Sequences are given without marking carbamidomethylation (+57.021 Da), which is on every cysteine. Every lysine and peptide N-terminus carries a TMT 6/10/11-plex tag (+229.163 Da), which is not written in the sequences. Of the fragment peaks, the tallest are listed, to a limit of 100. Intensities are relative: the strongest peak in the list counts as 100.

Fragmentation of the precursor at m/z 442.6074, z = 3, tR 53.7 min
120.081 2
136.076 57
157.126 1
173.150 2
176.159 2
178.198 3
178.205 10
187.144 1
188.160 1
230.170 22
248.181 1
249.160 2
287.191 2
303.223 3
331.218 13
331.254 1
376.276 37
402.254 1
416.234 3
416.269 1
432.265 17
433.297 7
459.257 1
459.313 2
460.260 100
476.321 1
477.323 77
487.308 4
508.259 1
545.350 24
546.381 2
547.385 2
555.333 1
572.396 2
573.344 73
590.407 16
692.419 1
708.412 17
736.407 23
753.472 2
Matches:
- TELYITK, probability 99%
Modifications: only the fixed ones
Molecular formula: C56[13C]8H106N10[15N]2O17
Error: -0.3 ppm
Cleavages seen: 6 of 6
Source protein: 11-beta-hydroxysteroid dehydrogenase 1 (Hsd11b1, P50172)
Residues: 199-205
Protein's organism: Mus musculus
Precursor neutral mass: 1324.800 Da
Peak annotations:
m/z 136.076: Y immonium
m/z 230.170: tag ion
m/z 287.191: y3-NH3 2+
m/z 303.223: a1
m/z 331.218: b1
m/z 376.276: y1
m/z 432.265: a2
m/z 459.313: y2-H2O
m/z 460.260: b2
m/z 477.323: y2
m/z 545.350: a3
m/z 555.333: b3-H2O
m/z 572.396: y3-H2O
m/z 573.344: b3
m/z 590.407: y3
m/z 708.412: a4
m/z 736.407: b4
m/z 753.472: y4

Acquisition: Sample organism: Mus musculus. Recorded for this sample: run type: fraction series; material: liver; genotype: Hlcs floxed; time: 24 h fasted; tmt mix: eGFP-injected control and iCre-injected Hlcs liver knockout; fraction: 7. Digestion: trypsin. Spectra were recorded on Orbitrap Fusion Lumos using HCD fragmentation.